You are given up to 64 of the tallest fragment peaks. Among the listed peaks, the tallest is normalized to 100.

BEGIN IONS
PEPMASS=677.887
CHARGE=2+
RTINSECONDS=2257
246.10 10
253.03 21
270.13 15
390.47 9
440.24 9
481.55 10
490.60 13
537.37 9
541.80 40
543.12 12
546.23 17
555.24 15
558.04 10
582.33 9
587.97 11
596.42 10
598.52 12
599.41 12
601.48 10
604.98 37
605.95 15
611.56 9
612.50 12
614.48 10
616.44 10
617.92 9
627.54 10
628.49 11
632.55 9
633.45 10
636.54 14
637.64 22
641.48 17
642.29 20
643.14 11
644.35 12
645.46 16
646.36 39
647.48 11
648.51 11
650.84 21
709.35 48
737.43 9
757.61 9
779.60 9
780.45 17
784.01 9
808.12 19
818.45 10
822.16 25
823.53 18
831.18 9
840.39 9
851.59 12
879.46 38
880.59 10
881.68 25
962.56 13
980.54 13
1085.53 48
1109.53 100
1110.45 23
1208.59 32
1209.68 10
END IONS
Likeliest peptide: LRPGLGDAVTEVK (prob. 99%)
Mods: none; Calculated mass: 1353.7616 Da; Explained intensity: 46%; Cleavages seen: 8 of 12; Observed mass: 1353.759 Da; Order not fixed by the main ion series: L1-R2, P3-L5, G6-D7
Peak assignments:
y2: 246.10
b2-NH3: 253.03
b2: 270.13
b5: 537.37
b12++: 604.98
y6: 646.36
y6 M+1: 647.48
b7: 709.35
b8: 780.45
y8: 818.45
b9: 879.46
b9 M+1: 880.59
b10-H2O: 962.56
b10: 980.54
y11: 1085.53
b11: 1109.53
b11 M+1: 1110.45
b12: 1208.59
b12 M+1: 1209.68

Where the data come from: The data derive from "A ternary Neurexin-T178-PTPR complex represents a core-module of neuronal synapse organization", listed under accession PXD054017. Species in the dataset: Mus musculus and Rattus norvegicus. Conditions of this sample: material: brain membrane fraction; treatment: affinity purification with anti-GBRG2; method: Orbitrap Elite, CID top10. The protease used was trypsin. Fragment masses are of low resolution, good to about 0.5 m/z.